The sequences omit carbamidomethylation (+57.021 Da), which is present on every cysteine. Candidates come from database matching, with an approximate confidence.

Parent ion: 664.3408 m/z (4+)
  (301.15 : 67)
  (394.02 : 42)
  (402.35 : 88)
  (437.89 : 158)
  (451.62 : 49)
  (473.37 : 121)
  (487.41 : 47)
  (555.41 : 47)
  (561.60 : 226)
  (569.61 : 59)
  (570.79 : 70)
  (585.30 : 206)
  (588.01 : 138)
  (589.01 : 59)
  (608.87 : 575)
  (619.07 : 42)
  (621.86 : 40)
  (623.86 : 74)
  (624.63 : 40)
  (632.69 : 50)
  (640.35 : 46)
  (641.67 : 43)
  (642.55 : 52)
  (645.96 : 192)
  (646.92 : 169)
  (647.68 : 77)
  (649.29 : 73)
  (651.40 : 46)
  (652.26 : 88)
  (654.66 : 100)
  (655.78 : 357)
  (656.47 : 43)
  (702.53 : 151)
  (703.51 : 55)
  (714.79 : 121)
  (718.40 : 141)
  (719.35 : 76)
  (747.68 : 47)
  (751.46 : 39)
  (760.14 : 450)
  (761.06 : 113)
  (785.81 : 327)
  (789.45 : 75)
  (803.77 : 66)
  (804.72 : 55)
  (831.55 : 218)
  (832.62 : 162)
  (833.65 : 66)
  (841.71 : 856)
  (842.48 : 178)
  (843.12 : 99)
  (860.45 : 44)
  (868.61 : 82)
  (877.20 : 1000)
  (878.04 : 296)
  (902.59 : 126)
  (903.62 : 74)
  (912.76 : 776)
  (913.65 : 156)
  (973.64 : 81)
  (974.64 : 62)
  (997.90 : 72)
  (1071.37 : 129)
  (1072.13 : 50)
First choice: YHNVFGIAAYDNDPLREGIKYAK
Certainty: almost certain
PTMs: none
Chemical formula: C122H180N32O35
Theoretical neutral mass: 2653.3289 Da
Backbone bonds with an ion: 11 of 22
Order not shown by the fragments: Y1-H2, N3-V4, N12-D13, L15-K23
Peak assignments: 301.15 b2; 487.41 b9 2+; 561.60 y14 3+; 585.30 y15 3+; 588.01 y10 2+; 608.87 y16 3+; 702.53 y12 2+; 714.79 y19 3+; 718.40 b6; 719.35 b6 isotope; 760.14 y13 2+; 785.81 y21 3+; 789.45 b14 2+; 831.55 b7; 841.71 y14 2+; 877.20 y15 2+; 902.59 b8; 903.62 b8 isotope; 912.76 y16 2+; 973.64 b9; 974.64 b9 isotope; 997.90 y18 2+; 1071.37 y19 2+

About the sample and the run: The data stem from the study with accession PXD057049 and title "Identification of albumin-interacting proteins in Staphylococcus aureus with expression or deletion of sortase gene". The material is from Staphylococcus aureus. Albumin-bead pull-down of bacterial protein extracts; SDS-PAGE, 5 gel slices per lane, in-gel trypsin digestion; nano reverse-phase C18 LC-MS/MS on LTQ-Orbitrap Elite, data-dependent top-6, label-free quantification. Recorded for this sample: genotype: wild type; treatment: albumin bait; extract: albumin pull-down. Digestion was done with trypsin. MS2 spectra: CID, acquired on LTQ Orbitrap Elite. Low-resolution MS/MS; allow 0.5 m/z on fragment masses.